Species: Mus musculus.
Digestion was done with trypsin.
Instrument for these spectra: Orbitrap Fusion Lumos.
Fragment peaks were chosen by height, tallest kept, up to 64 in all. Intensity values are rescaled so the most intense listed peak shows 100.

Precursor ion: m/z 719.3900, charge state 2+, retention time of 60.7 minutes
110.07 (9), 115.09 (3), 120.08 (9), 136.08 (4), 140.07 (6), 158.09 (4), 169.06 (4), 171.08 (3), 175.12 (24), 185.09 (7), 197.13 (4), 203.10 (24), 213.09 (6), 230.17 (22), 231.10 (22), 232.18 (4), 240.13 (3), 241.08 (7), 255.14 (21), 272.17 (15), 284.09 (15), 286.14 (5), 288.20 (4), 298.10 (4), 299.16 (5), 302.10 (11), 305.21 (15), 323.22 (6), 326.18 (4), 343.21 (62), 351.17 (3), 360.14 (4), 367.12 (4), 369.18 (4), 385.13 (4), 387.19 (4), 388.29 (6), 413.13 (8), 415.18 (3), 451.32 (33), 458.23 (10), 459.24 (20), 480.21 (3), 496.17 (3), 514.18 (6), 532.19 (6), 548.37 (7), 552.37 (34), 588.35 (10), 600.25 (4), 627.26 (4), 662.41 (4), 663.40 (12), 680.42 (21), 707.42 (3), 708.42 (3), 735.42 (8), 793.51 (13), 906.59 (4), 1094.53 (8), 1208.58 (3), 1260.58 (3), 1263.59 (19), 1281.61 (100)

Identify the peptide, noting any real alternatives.
* TEEGDLLQTK[TMTpro] (prob. 99%)

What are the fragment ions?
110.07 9 n/a
115.09 3 n/a
120.08 9 n/a
136.08 4 n/a
140.07 6 n/a
158.09 4 n/a
169.06 4 n/a
171.08 3 n/a
175.12 24 n/a
185.09 7 n/a
197.13 4 n/a
203.10 24 a2
213.09 6 b2-H2O
230.17 22 n/a
231.10 22 b2
232.18 4 n/a
240.13 3 n/a
241.08 7 n/a
255.14 21 n/a
272.17 15 n/a
284.09 15 EGD-H2O internal
286.14 5 GDL internal
288.20 4 n/a
298.10 4 n/a
299.16 5 n/a
302.10 11 EGD internal
305.21 15 cleaved tag
323.22 6 n/a
326.18 4 n/a
343.21 62 n/a
351.17 3 n/a
360.14 4 b3
367.12 4 n/a
369.18 4 n/a
385.13 4 n/a
387.19 4 n/a
388.29 6 n/a
413.13 8 n/a
415.18 3 EGDL internal
451.32 33 y1
458.23 10 n/a
459.24 20 n/a
480.21 3 n/a
496.17 3 n/a
514.18 6 b5-H2O
532.19 6 b5
548.37 7 n/a
552.37 34 y2
588.35 10 n/a
600.25 4 n/a
627.26 4 b6-H2O
662.41 4 y3-H2O
663.40 12 y3-NH3
680.42 21 y3
707.42 3 n/a
708.42 3 n/a
735.42 8 n/a
793.51 13 y4
906.59 4 y5
1094.53 8 n/a
1208.58 3 n/a
1260.58 3 n/a
1263.59 19 n/a
1281.61 100 n/a